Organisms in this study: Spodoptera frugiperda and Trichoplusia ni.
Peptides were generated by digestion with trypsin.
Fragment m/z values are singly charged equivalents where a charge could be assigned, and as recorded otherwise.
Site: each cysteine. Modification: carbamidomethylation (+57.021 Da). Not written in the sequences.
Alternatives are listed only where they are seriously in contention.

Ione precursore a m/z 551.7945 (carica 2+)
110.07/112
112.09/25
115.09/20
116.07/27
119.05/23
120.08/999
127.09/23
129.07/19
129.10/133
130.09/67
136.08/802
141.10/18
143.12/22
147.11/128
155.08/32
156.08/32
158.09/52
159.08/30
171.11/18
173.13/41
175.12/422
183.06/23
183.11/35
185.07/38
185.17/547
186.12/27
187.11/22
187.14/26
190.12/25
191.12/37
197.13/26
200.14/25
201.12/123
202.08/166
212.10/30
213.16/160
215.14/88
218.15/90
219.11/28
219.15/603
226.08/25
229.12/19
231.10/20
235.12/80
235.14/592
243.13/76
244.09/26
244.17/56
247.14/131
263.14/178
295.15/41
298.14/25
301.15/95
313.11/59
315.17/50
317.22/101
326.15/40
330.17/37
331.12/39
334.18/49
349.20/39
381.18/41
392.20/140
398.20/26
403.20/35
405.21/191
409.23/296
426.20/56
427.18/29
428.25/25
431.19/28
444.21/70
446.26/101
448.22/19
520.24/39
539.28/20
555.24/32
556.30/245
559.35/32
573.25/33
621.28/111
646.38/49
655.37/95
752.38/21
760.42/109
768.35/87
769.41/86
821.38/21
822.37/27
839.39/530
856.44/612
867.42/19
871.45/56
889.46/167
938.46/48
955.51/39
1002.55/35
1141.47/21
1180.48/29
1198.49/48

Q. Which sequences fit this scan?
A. FVSNVFPHR 99%

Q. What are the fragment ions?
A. 120.08 (immonium F), 856.44 (y7+), 219.15 (a2+), 175.12 (y1+), 409.23 (y3+), 556.30 (y4+), 392.20 (y3-NH3+), 247.14 (b2+), 110.07 (immonium H), 655.37 (y5+), 301.15 (internal VSN), 769.41 (y6+), 158.09 (y1-NH3+), 334.18 (b3+), 295.15 (y2-NH3+), 955.51 (y8+), 431.19 (b4-NH3+), 112.09 (immonium R-NH3), 752.38 (y6-NH3+), 448.22 (b4+)

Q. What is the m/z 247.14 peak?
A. m/z 247.14 is due to b2+, that is, the first 2 residues (FV), charge 1+.